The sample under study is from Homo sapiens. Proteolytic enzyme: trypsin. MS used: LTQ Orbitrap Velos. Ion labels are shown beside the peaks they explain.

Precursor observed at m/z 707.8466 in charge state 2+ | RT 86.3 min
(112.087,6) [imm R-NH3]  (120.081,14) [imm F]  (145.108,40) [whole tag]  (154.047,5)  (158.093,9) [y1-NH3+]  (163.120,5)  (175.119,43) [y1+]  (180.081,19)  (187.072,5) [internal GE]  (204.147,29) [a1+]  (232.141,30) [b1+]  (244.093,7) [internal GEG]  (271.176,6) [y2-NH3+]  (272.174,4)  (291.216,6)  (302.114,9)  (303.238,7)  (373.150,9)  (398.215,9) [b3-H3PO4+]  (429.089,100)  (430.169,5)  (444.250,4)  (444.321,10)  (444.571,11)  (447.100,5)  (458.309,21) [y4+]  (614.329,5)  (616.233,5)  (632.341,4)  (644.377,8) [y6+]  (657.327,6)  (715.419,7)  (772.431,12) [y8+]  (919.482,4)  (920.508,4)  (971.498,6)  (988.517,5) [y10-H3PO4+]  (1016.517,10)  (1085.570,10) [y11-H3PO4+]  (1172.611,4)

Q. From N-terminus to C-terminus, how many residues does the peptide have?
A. 12 residues in total.

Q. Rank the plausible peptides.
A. [iTRAQ4plex]-SPS[Phospho]FGAGEGLLR
Match confidence: confident, 99%
Alternatives: none in contention

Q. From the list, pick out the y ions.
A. y1, y4, y6 and y8.